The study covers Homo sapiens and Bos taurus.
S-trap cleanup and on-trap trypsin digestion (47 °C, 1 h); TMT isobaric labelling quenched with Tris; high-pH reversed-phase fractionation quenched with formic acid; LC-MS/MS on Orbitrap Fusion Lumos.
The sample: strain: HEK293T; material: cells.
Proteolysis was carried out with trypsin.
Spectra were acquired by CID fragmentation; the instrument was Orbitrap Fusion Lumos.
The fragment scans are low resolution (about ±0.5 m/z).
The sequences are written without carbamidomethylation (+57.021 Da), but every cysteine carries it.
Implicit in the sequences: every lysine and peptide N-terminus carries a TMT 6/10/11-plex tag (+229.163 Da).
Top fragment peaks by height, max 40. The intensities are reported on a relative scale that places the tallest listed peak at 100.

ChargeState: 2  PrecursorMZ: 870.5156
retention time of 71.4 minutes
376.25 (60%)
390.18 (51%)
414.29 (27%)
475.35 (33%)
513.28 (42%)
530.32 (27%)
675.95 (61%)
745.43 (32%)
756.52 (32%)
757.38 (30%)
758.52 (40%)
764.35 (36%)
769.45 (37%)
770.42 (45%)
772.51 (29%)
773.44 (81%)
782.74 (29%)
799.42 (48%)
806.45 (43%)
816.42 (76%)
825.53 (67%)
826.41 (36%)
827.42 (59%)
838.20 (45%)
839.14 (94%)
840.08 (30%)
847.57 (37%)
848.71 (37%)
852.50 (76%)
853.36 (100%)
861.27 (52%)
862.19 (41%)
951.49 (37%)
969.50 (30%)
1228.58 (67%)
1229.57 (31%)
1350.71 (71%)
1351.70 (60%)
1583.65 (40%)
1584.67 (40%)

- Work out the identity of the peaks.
  376.25 = y1, 475.35 = y2, 745.43 = y5, 816.42 = y6, 1350.71 = y12, 675.95 = y12++, 390.18 = b1, 825.53 = b6, 969.50 = y8-NH3, 861.27 = prec-H2O++, 826.41 = b6 iso1, 1351.70 = y12 iso1

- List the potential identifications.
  {"CPGPLAVANGVVK": "confident"}

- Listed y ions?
  y1, y2, y5, y6 and y12.